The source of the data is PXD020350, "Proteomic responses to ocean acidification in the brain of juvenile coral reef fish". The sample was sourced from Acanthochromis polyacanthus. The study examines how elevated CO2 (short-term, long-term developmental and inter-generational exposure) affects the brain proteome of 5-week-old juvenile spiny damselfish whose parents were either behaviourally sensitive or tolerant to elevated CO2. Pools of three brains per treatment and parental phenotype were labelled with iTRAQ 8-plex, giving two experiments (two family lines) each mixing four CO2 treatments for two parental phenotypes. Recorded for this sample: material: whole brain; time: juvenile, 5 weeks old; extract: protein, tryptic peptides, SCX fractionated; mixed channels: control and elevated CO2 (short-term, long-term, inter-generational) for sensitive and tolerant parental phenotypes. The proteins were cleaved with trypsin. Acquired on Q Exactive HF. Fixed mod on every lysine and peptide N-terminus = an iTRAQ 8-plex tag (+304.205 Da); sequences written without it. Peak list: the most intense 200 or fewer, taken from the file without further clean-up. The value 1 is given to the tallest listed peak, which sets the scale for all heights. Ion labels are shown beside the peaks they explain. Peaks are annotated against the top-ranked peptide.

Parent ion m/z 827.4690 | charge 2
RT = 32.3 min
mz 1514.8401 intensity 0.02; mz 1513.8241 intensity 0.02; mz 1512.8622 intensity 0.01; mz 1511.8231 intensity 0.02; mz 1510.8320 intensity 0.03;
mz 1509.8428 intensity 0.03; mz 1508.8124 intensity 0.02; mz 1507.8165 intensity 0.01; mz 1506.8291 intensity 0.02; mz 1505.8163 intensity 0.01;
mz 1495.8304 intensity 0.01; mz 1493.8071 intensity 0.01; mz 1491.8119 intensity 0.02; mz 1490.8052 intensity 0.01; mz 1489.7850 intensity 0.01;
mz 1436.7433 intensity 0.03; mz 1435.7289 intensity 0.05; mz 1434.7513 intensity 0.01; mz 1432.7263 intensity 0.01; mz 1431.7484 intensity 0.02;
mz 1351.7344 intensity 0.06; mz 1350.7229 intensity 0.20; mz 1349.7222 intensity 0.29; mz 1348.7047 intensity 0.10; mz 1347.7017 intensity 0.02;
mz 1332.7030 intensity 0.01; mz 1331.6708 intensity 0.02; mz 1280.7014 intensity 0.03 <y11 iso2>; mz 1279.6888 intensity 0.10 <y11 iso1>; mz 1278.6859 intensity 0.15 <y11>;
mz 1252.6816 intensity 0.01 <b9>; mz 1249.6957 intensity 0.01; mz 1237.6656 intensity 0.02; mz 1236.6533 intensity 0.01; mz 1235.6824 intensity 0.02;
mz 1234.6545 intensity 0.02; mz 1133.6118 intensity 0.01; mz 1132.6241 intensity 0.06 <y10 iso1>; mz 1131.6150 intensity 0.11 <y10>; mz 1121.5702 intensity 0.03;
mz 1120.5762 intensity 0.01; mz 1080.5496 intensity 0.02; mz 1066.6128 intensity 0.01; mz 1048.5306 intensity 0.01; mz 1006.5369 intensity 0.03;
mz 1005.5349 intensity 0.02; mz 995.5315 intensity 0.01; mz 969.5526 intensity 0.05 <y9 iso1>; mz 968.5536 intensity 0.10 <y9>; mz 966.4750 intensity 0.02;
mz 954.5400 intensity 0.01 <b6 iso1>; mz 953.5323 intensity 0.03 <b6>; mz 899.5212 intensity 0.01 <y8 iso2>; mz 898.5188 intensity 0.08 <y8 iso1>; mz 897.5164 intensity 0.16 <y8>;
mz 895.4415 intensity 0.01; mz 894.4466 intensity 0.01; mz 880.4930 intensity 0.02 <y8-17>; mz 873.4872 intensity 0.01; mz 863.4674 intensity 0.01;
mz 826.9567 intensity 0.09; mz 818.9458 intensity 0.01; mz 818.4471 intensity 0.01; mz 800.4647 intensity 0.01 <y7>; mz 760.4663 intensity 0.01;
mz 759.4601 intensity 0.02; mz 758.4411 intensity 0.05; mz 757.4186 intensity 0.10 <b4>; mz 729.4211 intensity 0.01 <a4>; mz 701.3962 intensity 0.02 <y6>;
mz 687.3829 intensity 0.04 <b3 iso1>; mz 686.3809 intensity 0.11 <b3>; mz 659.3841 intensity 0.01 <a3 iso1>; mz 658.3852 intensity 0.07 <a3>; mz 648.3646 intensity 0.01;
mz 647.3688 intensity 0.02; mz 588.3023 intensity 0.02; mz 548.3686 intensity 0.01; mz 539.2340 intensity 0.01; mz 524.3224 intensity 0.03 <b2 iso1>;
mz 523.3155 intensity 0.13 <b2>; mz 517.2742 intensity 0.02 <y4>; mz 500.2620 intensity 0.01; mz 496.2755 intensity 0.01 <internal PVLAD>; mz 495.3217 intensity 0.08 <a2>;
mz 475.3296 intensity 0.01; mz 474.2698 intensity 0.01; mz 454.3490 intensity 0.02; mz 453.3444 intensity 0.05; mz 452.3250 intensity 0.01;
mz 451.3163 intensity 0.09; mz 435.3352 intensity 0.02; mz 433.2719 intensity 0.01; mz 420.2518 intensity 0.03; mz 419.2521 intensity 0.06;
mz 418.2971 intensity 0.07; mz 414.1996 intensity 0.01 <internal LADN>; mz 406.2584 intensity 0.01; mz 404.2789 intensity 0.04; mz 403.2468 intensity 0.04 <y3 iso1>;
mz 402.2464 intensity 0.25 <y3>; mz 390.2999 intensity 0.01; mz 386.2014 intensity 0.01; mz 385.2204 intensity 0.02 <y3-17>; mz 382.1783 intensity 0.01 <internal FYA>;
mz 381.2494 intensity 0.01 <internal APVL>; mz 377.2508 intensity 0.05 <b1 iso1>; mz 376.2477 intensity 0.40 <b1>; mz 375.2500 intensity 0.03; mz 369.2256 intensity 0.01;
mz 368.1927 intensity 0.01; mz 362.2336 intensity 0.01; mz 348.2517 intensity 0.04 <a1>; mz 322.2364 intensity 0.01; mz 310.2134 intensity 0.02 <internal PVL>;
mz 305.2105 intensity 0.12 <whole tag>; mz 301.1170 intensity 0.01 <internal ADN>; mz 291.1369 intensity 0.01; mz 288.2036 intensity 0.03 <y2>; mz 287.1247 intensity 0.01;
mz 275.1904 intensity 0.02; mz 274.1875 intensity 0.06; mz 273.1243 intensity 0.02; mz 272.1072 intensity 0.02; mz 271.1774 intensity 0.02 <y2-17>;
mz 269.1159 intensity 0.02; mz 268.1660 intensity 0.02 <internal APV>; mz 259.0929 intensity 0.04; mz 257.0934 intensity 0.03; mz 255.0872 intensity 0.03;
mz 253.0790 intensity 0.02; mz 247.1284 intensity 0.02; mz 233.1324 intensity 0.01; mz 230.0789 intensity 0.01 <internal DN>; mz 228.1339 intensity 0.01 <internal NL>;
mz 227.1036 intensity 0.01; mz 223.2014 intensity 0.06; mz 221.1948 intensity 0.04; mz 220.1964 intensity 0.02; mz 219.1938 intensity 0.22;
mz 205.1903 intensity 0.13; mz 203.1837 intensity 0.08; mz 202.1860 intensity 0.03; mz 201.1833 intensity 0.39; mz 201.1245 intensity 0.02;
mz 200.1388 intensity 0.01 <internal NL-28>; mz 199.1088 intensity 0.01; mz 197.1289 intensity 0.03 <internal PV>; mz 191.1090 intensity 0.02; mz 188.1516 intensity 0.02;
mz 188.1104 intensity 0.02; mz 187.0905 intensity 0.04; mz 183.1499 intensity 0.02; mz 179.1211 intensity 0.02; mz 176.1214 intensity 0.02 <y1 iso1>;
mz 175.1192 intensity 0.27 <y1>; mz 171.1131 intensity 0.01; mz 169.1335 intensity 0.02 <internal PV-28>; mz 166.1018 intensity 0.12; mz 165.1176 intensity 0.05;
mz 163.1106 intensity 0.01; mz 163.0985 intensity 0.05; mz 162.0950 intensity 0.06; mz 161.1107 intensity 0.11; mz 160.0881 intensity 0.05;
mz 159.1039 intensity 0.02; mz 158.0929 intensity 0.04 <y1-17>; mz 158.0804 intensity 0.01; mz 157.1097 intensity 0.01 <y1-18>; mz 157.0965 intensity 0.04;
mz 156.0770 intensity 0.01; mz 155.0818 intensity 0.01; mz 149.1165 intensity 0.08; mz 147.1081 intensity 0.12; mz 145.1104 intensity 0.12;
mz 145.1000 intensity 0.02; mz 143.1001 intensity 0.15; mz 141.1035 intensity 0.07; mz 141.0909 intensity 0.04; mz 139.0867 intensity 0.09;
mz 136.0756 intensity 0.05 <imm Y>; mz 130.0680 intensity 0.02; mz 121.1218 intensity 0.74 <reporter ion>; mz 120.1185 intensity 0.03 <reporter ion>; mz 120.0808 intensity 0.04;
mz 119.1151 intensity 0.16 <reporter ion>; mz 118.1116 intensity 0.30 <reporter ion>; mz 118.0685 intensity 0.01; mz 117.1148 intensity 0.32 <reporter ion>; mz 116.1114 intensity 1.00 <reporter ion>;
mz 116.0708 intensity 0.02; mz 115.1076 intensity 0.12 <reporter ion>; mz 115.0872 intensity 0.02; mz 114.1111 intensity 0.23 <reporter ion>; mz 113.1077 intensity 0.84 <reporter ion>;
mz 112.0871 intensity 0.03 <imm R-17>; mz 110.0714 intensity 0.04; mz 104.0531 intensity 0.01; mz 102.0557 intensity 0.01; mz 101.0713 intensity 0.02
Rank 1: AFYAPVLADNLR
ID confidence: 0.99
Close rivals: none
Modifications: only the fixed ones
Error: +2.5 ppm
Intensity explained: 58%
Backbone bonds with an ion: 10 of 11
Source protein: Solute carrier family 12 member 2-like (A0A3Q1ERY4)
Protein's organism: Acanthochromis polyacanthus
Neutral mass: 1652.923 Da
Stretches of unproven order: L7-A8